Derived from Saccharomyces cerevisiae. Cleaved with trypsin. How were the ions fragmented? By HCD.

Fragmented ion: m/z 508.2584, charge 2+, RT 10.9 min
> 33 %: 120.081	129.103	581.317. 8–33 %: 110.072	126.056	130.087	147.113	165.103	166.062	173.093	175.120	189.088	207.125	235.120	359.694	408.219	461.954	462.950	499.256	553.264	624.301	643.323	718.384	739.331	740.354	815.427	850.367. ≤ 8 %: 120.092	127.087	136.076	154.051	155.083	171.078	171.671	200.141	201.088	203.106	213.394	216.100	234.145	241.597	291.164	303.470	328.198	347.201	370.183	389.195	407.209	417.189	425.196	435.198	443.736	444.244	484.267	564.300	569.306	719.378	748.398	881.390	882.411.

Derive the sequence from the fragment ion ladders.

The precursor appears at m/z 508.2584 with charge 2+; its neutral mass is 1014.502 Da.

y ladder from the C-terminus, baseline water + proton = 19.018:
y1 175.120: +156.102 = R
y3 347.201: +172.081 = a gap that fits A + T (order open)
y4 484.267: +137.066 = H
y5 581.317: +97.050 = P
y6 718.384: +137.067 = H
y7 815.427: +97.043 = P
Delta mass, final y ion to intact peptide (MH+): 200.08 = a gap that fits A + E (order open)

b series, reading in from the N-terminus, initial value a proton (1.007):
b2 201.088: +200.081 = a gap that fits A + E, or C + P (order open)
b4 435.198: +234.110 = a gap that fits A + Y, or F + S, or H + P (order open)
b? 740.354: +305.156 = an unread stretch
Step from the final b ion to the whole peptide (MH+ - H2O): 257.14 = a gap that fits E + K, or R + T (order open)

Between the cleavages of b 740.354 and y 347.201, by the precursor mass: 71.04 = A
Between the cleavages of b 740.354 and y 175.120, by the precursor mass: 101.04 = T

The steps fix [gap 200.081]PHPHATR, where a mass stands for residues that they leave open.

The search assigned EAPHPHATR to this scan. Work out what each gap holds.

200.081 Da is EA, whose residues add up to 200.080.
Calculated mass 1014.500 Da; observed 1014.502 Da.

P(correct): 0.99
Fragment matches: 110.072 -> H immonium; 173.093 -> a2; 175.120 -> y1; 201.088 -> b2; 291.164 -> y5 2+; 347.201 -> y3; 359.694 -> y6 2+; 407.209 -> a4; 408.219 -> y7 2+; 417.189 -> b4-H2O; 435.198 -> b4; 443.736 -> y8 2+; 484.267 -> y4; 499.256 -> precursor-H2O 2+; 564.300 -> y5-NH3; 581.317 -> y5; 718.384 -> y6; 740.354 -> b7; 815.427 -> y7